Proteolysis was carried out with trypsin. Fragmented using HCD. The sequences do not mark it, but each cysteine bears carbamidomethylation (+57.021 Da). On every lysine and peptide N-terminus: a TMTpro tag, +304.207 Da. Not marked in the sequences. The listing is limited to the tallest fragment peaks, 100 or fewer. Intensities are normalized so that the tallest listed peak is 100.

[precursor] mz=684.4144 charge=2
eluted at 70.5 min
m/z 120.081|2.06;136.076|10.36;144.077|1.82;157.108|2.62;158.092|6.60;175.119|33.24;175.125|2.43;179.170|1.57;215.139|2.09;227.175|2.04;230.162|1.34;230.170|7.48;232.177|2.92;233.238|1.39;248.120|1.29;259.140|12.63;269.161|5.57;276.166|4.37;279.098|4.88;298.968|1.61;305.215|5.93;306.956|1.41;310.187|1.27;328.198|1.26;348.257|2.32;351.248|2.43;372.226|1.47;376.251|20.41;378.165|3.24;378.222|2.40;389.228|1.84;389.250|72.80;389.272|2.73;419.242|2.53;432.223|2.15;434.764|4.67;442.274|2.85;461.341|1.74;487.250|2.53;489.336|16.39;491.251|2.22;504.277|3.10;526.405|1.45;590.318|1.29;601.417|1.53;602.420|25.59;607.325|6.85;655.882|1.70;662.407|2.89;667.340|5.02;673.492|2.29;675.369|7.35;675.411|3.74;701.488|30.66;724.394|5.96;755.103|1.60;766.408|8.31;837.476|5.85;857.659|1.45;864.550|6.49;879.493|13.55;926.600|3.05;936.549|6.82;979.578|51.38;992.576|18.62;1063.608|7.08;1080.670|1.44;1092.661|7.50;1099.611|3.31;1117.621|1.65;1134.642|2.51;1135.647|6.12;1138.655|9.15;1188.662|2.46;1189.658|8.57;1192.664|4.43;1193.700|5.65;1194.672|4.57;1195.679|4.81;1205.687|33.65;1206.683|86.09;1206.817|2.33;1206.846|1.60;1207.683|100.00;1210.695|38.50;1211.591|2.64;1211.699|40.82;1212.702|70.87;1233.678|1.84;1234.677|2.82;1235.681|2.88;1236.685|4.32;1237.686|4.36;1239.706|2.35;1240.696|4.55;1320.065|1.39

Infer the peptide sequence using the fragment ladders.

The uncharged mass of the precursor at m/z 684.4144 (2+) is 1366.814 Da.

y ions, from the C-terminus, starting at water plus a proton (19.018):
y1 175.119: +156.101 = R
y2 276.166: +101.047 = T
y3 389.250: +113.084 = L/I
y4 504.277: +115.027 = D
y5 667.340: +163.063 = Y
y6 766.408: +99.068 = V
y7 879.493: +113.085 = L/I
y8 992.576: +113.083 = L/I
Step from the final y ion to the whole peptide (MH+): 375.25 = A with the terminal +304.21

b-ion ladder, read starting at the N-terminus, from a single proton (1.007):
b1 376.251: +375.244 = A with the terminal +304.21
b2 489.336: +113.085 = L/I
b3 602.420: +113.084 = L/I
b4 701.488: +99.068 = V
b5 864.550: +163.062 = Y
b6 979.578: +115.028 = D
b7 1092.661: +113.083 = L/I
b8 1193.700: +101.039 = T
MH+ - H2O - last b ion: 156.11 = R

ALLVYDITR, calculated mass 1366.814 Da, is the peptide that was matched. Note that the steps do not separate L from I.

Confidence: confident, 99%
Peak identities:
y1: 175.12
y2: 276.17
y3: 389.25
y4: 504.28
y5: 667.34
y6: 766.41
y7: 879.49
y8: 992.58
b1: 376.25
b2: 489.34
b3: 602.42
b4: 701.49
b5: 864.55
b6: 979.58
b7: 1092.66
b8: 1193.70
y1-H2O: 157.11
y1-NH3: 158.09
y2-NH3: 259.14
y3-NH3: 372.23
y4-NH3: 487.25
a1: 348.26
a2: 461.34
a4: 673.49
precursor-H2O++: 675.41
internal-VYD: 378.17
internal-LVYD: 491.25
immonium Y: 136.08
whole tag: 305.22